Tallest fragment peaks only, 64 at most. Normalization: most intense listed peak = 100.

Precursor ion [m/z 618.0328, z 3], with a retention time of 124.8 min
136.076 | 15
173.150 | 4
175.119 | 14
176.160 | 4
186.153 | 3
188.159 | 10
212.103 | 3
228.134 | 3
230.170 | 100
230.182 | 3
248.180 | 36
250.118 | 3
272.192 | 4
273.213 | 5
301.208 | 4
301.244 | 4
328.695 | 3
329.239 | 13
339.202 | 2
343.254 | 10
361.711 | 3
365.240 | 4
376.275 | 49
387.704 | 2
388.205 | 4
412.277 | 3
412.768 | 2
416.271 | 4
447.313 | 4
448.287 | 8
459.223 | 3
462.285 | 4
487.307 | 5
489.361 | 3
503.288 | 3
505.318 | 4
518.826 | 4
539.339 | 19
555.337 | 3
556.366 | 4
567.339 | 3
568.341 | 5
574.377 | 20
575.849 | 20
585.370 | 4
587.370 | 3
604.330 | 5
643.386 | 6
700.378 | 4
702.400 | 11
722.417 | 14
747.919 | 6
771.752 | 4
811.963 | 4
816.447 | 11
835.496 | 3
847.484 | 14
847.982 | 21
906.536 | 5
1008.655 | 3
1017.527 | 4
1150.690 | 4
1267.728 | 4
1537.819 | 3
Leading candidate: [TMT6plex]-AQRPGLALNYYK[TMT6plex], 99%
Formula: C80[13C]8H140N20[15N]2O21; Calculated mass: 1851.0772 Da; Intensity explained: 52%; Protein match: Intraflagellar transport protein 172 homolog (IFT172, Q9UG01); Precursor neutral mass: 1851.077 Da; Order not fixed by the main ion series: Q2-R3, P4-A7
Fragment matches: 230.17 = cleaved tag | 376.28 = y(1) | 575.85 = b(9)++ | 539.34 = y(2) | 136.08 = imm(Y) | 722.42 = b(5)-NH3 | 702.40 = y(3) | 816.45 = y(4) | 906.54 = b(7)-NH3 | 568.34 = b(3)-NH3 | 273.21 = a(1) | 1150.69 = b(9) | 462.29 = b(7)++ | 1267.73 = y(9) | 585.37 = b(3) | 518.83 = b(8)++ | 301.21 = b(1) | 835.50 = b(6)-NH3 | 567.34 = b(9)-NH3++ | 361.71 = b(5)-NH3++ | 339.20 = internal PGLA

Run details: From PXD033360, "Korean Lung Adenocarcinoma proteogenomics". The sample material stems from Homo sapiens. Sample details: material: lung tissue; clinical group: never-smoker lung adenocarcinoma without EGFR or ALK alteration; extract: tryptic peptides, high-pH reversed-phase fraction, global proteome; fraction: 16. Protein cleavage by trypsin. The fragmentation method was HCD, and the measurements were made on Q Exactive.